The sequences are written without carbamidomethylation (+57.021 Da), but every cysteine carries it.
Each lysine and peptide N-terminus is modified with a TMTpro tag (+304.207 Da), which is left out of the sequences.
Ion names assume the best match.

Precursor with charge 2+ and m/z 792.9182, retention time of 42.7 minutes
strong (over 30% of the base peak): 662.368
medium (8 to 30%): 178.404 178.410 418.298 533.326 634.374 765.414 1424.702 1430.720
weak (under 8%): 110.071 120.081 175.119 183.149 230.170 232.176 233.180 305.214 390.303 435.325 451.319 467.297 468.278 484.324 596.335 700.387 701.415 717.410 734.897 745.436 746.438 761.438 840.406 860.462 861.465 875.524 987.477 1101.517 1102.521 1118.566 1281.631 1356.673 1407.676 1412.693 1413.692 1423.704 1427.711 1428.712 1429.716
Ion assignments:
* 120.08 = Imm-F
* 175.12 = y_1
* 305.21 = cleaved tag
* 467.30 = y_4-NH3
* 468.28 = b_1
* 484.32 = y_4
* 596.34 = b_2
* 745.44 = y_6
* 840.41 = b_4
* 860.46 = y_7
* 987.48 = b_5
* 1101.52 = b_6
ID: YQEDFNPLVR (confidence 0.90)
Modifications: only the fixed ones | Elemental formula: C66[13C]7H110N16[15N]2O21 | Precursor error: -3.2 ppm | Share of listed intensity explained: 10% | Cleavages seen: 7 of 9 | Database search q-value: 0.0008 | Protein match: Queuine tRNA-ribosyltransferase accessory subunit 2 (QTRT2, Q9H974) | Protein's organism: Homo sapiens | Precursor neutral mass: 1583.822 Da | Order not shown by the fragments: P7-V9

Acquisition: Organism of origin: Homo sapiens. Proteins were cut into peptides with trypsin. The instrument was Orbitrap Fusion Lumos, and the fragmentation method was HCD.